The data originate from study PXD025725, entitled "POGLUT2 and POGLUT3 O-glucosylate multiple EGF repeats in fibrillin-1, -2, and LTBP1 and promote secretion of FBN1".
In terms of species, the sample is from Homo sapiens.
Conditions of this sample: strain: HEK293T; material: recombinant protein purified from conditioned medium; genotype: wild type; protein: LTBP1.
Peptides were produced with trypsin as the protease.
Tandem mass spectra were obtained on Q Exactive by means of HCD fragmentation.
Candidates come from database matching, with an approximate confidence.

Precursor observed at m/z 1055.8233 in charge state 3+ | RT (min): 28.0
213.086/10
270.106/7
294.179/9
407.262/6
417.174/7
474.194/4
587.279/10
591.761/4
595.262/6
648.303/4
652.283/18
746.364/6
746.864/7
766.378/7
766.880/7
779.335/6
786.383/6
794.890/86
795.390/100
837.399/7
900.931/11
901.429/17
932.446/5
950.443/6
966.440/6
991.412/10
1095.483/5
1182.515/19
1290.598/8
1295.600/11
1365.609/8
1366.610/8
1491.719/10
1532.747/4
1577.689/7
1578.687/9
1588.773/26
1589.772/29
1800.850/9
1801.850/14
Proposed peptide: IGFGPDPTFSSC[+57.0215]VPDPPVISEEK[+57.0215]GPC[+57.0215]YR
How sure: 0.40
Alternative assignments: none
Observed mass: 3164.448 Da
Labelled peaks: 213.09 -> PD internal, 270.11 -> GPD internal, 294.18 -> PPV internal, 407.26 -> PPVI internal, 417.17 -> FGPD internal, 587.28 -> b6, 591.76 -> y9++, 595.26 -> y4, 648.30 -> y10++, 652.28 -> y5, 746.36 -> y12++, 746.86 -> y12++ M+1, 786.38 -> y13-NH3++, 794.89 -> y13++, 795.39 -> y13++ M+1, 837.40 -> y6, 900.93 -> y15++, 901.43 -> y15++ M+1, 932.45 -> b9, 966.44 -> y7, 1095.48 -> y8, 1182.52 -> y9, 1295.60 -> y10, 1365.61 -> b13, 1366.61 -> b13 M+1, 1491.72 -> y12, 1577.69 -> b15, 1578.69 -> b15 M+1, 1588.77 -> y13, 1589.77 -> y13 M+1, 1800.85 -> y15, 1801.85 -> y15 M+1